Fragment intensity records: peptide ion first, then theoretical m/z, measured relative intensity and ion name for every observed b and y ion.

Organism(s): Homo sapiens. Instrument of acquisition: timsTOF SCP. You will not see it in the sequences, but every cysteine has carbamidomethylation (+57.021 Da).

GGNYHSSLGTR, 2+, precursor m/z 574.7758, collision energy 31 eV
333.188	89	y3
446.272	58	y4
529.215	91	b5
533.304	47	y5
620.336	100	y6
757.395	90	y7
920.458	66	y8

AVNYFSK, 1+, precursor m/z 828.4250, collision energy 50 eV
234.145	51	y2
285.156	82	b3
381.213	100	y3
448.219	43	b4
595.287	13	b5
658.320	83	y5
682.320	78	b6
757.388	60	y6

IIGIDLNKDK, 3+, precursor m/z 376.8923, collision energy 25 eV
262.140	34	y2
284.197	52	b3
366.698	27	y6^2
390.235	93	y3
451.751	50	y8^2
504.278	33	y4
508.293	4	y9^2
617.362	23	y5
732.389	100	y6
845.473	27	y7
902.494	35	y8

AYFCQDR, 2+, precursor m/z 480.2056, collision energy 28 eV
235.108	25	b2
290.146	11	y2
418.204	46	y3
578.235	100	y4
725.304	87	y5
888.367	30	y6

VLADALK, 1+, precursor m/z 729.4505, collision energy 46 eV
260.197	67	y2
284.197	82	b3
331.234	90	y3
399.224	100	b4
446.261	68	y4
470.261	71	b5
517.298	17	y5
583.345	73	b6
630.382	46	y6

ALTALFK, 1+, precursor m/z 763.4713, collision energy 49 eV
286.176	45	b3
294.181	47	y2
357.213	45	b4
407.265	100	y3
470.297	37	b5
478.302	61	y4
579.350	36	y5
617.366	43	b6

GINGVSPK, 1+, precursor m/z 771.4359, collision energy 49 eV
244.166	40	y2
285.156	49	b3
331.198	75	y3
342.177	90	b4
430.266	42	y4
441.246	65	b5
487.287	100	y5
528.278	53	b6
601.330	58	y6

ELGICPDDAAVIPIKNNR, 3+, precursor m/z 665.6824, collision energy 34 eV
243.134	41	b2
289.162	88	y2
300.155	38	b3
512.817	55	y9^2
531.300	71	y4
548.335	39	y10^2
605.849	80	y11^2
644.384	43	y5
663.362	64	y12^2
711.889	78	y13^2
741.437	82	y6
791.904	63	y14^2
854.521	99	y7
876.957	100	y16^2
900.377	28	b8
953.589	57	y8
1024.626	34	y9